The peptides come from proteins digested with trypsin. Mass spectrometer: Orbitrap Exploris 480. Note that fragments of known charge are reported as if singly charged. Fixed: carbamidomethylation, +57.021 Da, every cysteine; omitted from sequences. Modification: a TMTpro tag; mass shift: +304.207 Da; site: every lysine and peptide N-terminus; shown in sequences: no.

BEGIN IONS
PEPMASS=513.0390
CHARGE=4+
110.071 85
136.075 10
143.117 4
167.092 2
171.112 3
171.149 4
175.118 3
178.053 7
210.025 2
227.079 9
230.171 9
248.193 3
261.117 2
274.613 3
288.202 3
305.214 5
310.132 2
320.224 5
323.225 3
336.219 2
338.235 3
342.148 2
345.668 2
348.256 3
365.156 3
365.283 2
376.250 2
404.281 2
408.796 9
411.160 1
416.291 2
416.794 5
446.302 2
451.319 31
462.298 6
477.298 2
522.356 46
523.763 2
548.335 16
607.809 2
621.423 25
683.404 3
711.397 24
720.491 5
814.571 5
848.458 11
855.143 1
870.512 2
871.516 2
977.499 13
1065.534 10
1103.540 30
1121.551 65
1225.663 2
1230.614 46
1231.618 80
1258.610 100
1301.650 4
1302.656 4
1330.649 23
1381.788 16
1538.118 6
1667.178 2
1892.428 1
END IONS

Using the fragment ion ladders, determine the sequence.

The precursor has m/z 513.0390 and charge 4+, which gives a neutral mass of 2048.127 Da.

From a start of water plus a proton (19.018), the y ions read from the C-terminal end:
y1 451.319: +432.301 = K(+304.21)
y2 522.356: +71.037 = A
y3 621.423: +99.067 = V
y4 720.491: +99.068 = V
What is left from the last y ion to MH+: 1328.64 = a stretch that the mass alone does not identify

The b series goes from the N-terminus, and its starting value is a proton (1.007):
b1 376.250: +375.243 = A with the terminal +304.21
b2 477.298: +101.048 = T
b3 548.335: +71.037 = A
b4 711.397: +163.062 = Y
b5 848.458: +137.061 = H
b6 977.499: +129.041 = E
b8 1121.551: +144.052 = a gap that could be G + S
b9 1258.610: +137.059 = H

Between the cleavages of b 1258.610 and y 720.491, by the precursor mass: 71.04 = A

From these steps alone: ATAYHE{144.052}HAVVAK.

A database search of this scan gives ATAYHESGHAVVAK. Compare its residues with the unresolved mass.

144.052: SG, 144.053 by calculation
Its calculated mass is 2048.130 Da, and the precursor gives 2048.127.

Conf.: 99%
Fragment assignments: 110.071 = immonium H; 136.075 = immonium Y; 143.117 = int(AV-CO); 171.112 = int(AV); 305.214 = cleaved tag; 348.256 = a(1); 376.250 = b(1); 411.160 = int(HESG); 451.319 = y(1); 477.298 = b(2); 522.356 = y(2); 523.763 = b(7)-H2O 2+; 548.335 = b(3); 621.423 = y(3); 683.404 = a(4); 711.397 = b(4); 720.491 = y(4); 848.458 = b(5); 977.499 = b(6); 1103.540 = b(8)-H2O; 1121.551 = b(8); 1230.614 = a(9); 1258.610 = b(9)